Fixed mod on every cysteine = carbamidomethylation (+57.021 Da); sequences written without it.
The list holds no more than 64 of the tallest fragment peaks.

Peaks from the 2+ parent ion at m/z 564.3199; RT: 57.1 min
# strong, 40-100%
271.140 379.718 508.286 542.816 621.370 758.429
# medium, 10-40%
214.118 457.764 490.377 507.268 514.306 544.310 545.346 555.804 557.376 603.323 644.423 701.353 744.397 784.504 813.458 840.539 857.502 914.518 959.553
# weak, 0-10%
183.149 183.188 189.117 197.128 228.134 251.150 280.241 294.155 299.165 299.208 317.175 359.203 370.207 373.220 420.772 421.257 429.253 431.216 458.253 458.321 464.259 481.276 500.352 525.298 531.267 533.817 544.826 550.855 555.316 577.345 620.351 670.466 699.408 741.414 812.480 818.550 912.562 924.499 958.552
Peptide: [Carbamyl]-GLGVHLSFVR 0.99
Modified residues: carbamylation on the N-terminus
Formula: C51H82N16O13
Precursor error: +0.5 ppm
Intensity explained: 54%
Protein: ADP-ribosylation factor GTPase-activating protein 1 (ARFGAP1, Q8N6T3)
Protein's organism: Homo sapiens
Order not shown by the fragments: F8-R10
Fragment assignments:
758.429 → y6
379.718 → y6++
621.370 → y5
271.140 → b3
508.286 → y4
457.764 → y8++
914.518 → y8
555.804 → parent-NH3++
514.306 → y9++
214.118 → b2
507.268 → b5
857.502 → y7
555.316 → parent-H2O++
429.253 → y7++
421.257 → y3
251.150 → internal HL
370.207 → b4
294.155 → internal GVH
620.351 → b6

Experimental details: Taxonomy: Homo sapiens. Sample conditions: strain: BT-474; material: cultured breast cancer cells; extract: full proteome, hydrophilic strong anion exchange fractionation; fraction: 1. The digesting enzyme was trypsin. Fragmentation = HCD.